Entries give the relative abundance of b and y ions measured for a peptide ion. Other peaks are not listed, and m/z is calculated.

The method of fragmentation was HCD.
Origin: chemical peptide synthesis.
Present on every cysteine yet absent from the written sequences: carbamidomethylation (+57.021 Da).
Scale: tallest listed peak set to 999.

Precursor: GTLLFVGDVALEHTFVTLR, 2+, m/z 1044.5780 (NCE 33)
159.076	33	b(2)
175.119	213	y(1)
272.160	344	b(3)
288.203	33	y(2)
385.245	393	b(4)
389.251	164	y(3)
488.319	115	y(4)
532.313	213	b(5)
558.314	33	y(9)^2
593.833	33	y(10)^2
631.381	82	b(6)
635.388	131	y(5)
643.367	33	y(11)^2
700.880	33	y(12)^2
729.391	147	y(13)^2
736.435	197	y(6)
778.925	164	y(14)^2
852.459	213	y(15)^2
873.494	524	y(7)
900.980	33	b(17)^2
909.001	115	y(16)^2
1002.537	410	y(8)
1115.621	393	y(9)
1186.658	655	y(10)
1285.726	360	y(11)
1400.753	213	y(12)
1457.775	999	y(13)
1556.843	426	y(14)
1703.911	147	y(15)

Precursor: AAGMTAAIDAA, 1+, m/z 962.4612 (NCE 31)
200.103	300	b(3)
331.143	180	b(4)
389.203	70	y(4)
432.191	639	b(5)
503.228	999	b(6)
574.265	839	b(7)
687.349	150	b(8)
802.376	140	b(9)

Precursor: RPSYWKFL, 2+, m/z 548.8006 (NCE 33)
132.102	70	y(1)
254.161	30	b(2)
279.170	450	y(2)
341.193	40	b(3)
407.265	70	y(3)
409.719	30	b(6)^2
483.253	529	b(7)^2
504.257	260	b(4)
690.336	829	b(5)
818.431	999	b(6)
965.499	40	b(7)